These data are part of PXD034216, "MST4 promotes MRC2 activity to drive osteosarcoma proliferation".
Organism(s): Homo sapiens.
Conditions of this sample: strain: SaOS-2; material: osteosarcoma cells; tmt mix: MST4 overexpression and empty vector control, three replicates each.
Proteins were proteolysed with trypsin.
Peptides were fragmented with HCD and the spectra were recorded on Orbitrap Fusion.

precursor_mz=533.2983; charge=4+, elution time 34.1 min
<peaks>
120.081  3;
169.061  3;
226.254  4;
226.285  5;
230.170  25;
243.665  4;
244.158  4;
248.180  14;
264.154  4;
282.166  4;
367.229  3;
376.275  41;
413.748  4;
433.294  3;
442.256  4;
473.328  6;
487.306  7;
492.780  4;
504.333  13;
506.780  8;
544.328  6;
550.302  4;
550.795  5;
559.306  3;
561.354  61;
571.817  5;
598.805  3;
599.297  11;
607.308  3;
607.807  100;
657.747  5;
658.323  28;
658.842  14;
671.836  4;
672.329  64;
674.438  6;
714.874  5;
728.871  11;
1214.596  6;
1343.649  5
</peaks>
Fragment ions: y1 +K[+229.1629] at 376.275; y2 +Q at 504.333; y3 +G at 561.354; y4 +I at 674.438; b4^2 at 413.748; b5^2 +G at 442.256; b6^2 +E at 506.780; b8^2 +SD at 607.807; b9 +E at 1343.649; b9^2 at 672.329; b10^2 +L at 728.871; y2-NH3 at 487.306; y2-NH3^2 at 244.158; y3-NH3 at 544.328; b2-NH3^2 at 282.166; b8-H2O^2 at 598.805; b8-NH3^2 at 599.297; immonium F at 120.081; cleaved tag at 230.170
Proposed peptide: [+229.1629]-RH[+57.0215]VFGESDELIGQK[+229.1629]
Reliability: favoured